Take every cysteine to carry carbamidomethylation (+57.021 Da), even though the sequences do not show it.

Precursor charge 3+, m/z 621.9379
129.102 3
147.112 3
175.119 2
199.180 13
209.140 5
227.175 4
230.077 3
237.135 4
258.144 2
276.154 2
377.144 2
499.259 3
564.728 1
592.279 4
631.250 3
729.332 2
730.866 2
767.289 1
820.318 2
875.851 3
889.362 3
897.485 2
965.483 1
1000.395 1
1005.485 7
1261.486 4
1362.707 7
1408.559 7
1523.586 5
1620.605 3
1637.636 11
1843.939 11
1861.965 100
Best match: ILNDFDEQCHGCVEK
Match probability: 0.99
Calculated monoisotopic mass: 1862.7927 Da | Precursor error: -0.5 ppm | Share of listed intensity explained: 34% | Order not shown by the fragments: D6-Q8, G11-V13
Identified fragments:
129.102 3 y1-H2O
147.112 3 y1
175.119 2 none
199.180 13 a2
209.140 5 none
227.175 4 b2
230.077 3 none
237.135 4 none
258.144 2 y2-H2O
276.154 2 y2
377.144 2 internal NDF
499.259 3 none
564.728 1 y9-H2O++
592.279 4 y5
631.250 3 y10++
729.332 2 y6
730.866 2 none
767.289 1 none
820.318 2 none
875.851 3 y14++
889.362 3 y7
897.485 2 none
965.483 1 none
1000.395 1 y8-NH3
1005.485 7 none
1261.486 4 y10
1362.707 7 none
1408.559 7 y11
1523.586 5 y12
1620.605 3 y13-NH3
1637.636 11 y13
1843.939 11 none
1861.965 100 none

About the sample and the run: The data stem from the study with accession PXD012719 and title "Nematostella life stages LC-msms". In terms of species, the sample is from Nematostella vectensis. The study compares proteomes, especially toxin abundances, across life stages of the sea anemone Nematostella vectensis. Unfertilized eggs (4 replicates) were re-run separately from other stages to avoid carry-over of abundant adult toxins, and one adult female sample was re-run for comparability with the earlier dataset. Proteolysis was carried out with trypsin. Instrument for these spectra: Q Exactive. Processing: isotope clusters collapsed and converted to charge 1; other peaks left as measured.